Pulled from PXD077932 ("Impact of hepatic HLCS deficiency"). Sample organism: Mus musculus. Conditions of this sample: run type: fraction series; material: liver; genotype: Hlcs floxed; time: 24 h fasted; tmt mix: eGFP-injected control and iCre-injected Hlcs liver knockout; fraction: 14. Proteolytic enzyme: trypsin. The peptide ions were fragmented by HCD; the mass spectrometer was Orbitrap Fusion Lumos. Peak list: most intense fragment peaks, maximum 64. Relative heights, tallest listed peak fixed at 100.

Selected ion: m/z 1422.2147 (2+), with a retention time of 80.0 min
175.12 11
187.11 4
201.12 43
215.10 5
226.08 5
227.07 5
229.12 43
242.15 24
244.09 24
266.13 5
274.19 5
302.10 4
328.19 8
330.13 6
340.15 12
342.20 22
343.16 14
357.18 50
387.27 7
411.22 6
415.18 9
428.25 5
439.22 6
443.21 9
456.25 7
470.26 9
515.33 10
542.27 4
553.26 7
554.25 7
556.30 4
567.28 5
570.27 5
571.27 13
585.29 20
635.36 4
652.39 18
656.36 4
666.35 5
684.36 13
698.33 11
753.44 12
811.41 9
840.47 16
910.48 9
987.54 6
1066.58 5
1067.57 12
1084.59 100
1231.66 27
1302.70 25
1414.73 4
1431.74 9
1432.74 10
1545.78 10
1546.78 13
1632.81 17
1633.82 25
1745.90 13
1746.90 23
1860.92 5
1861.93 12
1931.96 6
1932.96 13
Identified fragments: 175.12 y1 +R; 274.19 y2 +V; 387.27 y3 +L; 515.33 y4 +Q; 652.39 y5 +H; 753.44 y6 +T; 840.47 y7 +S; 987.54 y8 +F; 1084.59 y9 +P; 1231.66 y10 +F; 1302.70 y11 +A; 1431.74 y12 +E; 1545.78 y13 +N; 1632.81 y14 +S; 1745.90 y15 +L; 1860.92 y16 +D; 1931.96 y17 +A; 229.12 b2 +DI; 342.20 b3 +L; 470.26 b4 +Q; 585.29 b5 +D; 684.36 b6 +V; 635.36 y5-17; 1066.58 y9-18; 1067.57 y9-17; 567.28 b5-18; 666.35 b6-18; 201.12 a2; 656.36 a6; 187.11 int. DV-28; 215.10 int. DV; 242.15 int. LQ; 244.09 int. QD; 266.13 int. HQ; 302.10 int. DAD; 328.19 int. DVL; 343.16 int. QDV; 357.18 int. LQD; 415.18 int. LDAD; 443.21 int. DVLD; 456.25 int. LQDV; 570.27 int. PFSTH; 698.33 int. PFSTHQ; 1432.74 y12+i; 1546.78 y13+i; 1633.82 y14+i; 1746.90 y15+i
Peptide candidates:
  DILQDVLDADLSNEAFPFSTHQLVR (confident, 99%)
Mods: none
Elemental formula: C126H195N33O42
Calculated monoisotopic mass: 2842.4137 Da
Mass error: +0.4 ppm
Bonds covered: 22 of 24
Protein: Sarcosine dehydrogenase, mitochondrial (Sardh, Q99LB7)
Observed mass: 2842.415 Da